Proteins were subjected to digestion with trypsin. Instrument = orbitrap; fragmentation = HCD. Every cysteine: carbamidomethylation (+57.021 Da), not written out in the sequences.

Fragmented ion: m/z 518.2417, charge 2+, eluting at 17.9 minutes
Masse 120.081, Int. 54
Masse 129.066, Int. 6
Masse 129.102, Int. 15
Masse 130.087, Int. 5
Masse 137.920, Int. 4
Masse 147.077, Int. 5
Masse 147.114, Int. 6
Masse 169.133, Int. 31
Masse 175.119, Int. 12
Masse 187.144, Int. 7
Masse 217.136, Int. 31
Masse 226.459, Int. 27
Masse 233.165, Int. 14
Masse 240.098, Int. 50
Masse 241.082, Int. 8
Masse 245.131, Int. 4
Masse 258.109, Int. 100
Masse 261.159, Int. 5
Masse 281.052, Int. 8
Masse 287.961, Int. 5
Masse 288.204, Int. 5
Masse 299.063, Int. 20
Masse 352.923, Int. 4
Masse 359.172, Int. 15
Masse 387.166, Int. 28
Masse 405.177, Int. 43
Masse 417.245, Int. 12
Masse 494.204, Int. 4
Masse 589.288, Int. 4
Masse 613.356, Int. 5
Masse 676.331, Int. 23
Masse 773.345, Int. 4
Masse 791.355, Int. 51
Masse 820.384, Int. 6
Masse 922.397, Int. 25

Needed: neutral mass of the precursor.
By the relation M = (m/z − 1.00728) × 2, M is 1034.469 Da.

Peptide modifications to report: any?
Modifications to report: none.

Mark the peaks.
175.119 y1 | 417.245 y3 | 589.288 y5 | 676.331 y6 | 791.355 y7 | 922.397 y8 | 245.131 b2 | 773.345 y7-H2O | 217.136 a2

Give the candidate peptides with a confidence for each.
#1 IMDSGDLER (99%)

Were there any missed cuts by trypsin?
The peptide contains none.

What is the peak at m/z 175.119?
Assignment for m/z 175.119: y1, i.e. the last residue (R), charge 1+.

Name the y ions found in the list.
y1, y3, y5, y6, y7 and y8.